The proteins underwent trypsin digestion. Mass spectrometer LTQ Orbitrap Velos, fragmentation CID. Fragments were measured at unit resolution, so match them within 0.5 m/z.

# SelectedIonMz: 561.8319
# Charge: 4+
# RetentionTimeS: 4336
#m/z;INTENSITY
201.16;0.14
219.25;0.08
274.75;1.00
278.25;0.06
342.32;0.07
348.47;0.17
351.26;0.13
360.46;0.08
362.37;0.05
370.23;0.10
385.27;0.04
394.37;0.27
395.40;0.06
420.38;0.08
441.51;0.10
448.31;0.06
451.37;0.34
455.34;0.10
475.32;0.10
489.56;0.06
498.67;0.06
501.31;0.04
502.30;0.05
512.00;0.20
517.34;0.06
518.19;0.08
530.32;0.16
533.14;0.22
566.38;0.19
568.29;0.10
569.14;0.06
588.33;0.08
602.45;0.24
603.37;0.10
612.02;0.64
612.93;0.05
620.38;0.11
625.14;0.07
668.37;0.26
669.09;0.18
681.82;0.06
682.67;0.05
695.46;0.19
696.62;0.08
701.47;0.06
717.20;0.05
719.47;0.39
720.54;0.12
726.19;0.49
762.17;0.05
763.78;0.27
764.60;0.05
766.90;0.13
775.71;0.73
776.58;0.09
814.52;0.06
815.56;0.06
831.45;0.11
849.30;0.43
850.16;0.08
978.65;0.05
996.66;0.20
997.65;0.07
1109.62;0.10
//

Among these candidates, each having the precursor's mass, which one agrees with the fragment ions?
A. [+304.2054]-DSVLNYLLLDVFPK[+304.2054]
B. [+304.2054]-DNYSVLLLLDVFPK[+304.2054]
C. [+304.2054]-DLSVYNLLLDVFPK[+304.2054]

C. b and y ions matched to peaks: 13 for A, 12 for B and 16 for C.

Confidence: confident
What each peak is: y2++ (274.75) | b11++ (775.71) | b8++ (612.02) | b10++ (726.19) | b12++ (849.30) | b4+ (719.47) | y1+ (451.37) | y10++ (763.78) | b9++ (668.37) | b3-H2O+ (602.45) | y6++ (512.00) | b6+ (996.66) | y3+ (695.46) | y3++ (348.47) | y2-H2O+ (530.32) | b4+ M+1 (720.54) | b3+ (620.38) | y5++ (455.34) | b3-H2O+ M+1 (603.37) | b7+ (1109.62) | y7++ (568.29) | y3+ M+1 (696.62) | b1+ (420.38) | y8++ (625.14) | b6+ M+1 (997.65) | b4-H2O+ (701.47) | b6-H2O+ (978.65)